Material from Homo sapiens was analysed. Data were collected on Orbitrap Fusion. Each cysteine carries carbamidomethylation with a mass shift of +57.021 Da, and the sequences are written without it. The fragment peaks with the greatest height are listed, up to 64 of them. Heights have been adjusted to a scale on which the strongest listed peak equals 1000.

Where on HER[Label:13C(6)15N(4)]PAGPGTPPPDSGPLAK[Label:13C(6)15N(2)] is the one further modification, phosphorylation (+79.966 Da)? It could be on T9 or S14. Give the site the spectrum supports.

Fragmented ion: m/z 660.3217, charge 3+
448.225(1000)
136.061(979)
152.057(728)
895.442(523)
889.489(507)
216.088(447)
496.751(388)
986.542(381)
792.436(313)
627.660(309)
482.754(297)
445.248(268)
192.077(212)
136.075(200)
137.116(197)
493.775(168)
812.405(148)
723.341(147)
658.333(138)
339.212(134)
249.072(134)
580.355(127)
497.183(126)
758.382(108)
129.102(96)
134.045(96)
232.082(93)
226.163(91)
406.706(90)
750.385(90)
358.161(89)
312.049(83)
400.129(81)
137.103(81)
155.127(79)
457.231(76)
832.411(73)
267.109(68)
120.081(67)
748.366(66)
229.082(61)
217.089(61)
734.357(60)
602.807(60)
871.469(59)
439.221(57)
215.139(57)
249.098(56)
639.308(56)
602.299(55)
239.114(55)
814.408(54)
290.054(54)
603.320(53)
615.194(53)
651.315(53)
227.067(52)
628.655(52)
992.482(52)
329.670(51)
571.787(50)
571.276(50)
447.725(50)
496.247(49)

Site = T9; peptide = HER[Label:13C(6)15N(4)]PAGPGT[Phospho]PPPDSGPLAK[Label:13C(6)15N(2)]. The site that agrees with y8 at 792.436, y9 at 889.489 and y10 at 986.542 is T9 and not S14.

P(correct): 0.99
Peak identities: 137.116 (y1-H2O), 155.127 (y1), 226.163 (y2), 239.114 (a2), 249.098 (b2-H2O), 267.109 (b2), 329.670 (b6^2), 406.706 (b8^2), 445.248 (y9^2), 448.225 (b9-H3PO4^2), 493.775 (y10^2), 496.751 (b10-H3PO4^2), 580.355 (y6), 627.660 (precursor-H3PO4^3), 651.315 (b13-H3PO4^2), 658.333 (b6), 723.341 (b15-H3PO4^2), 792.436 (y8), 812.405 (b8), 889.489 (y9), 895.442 (b9-H3PO4), 986.542 (y10)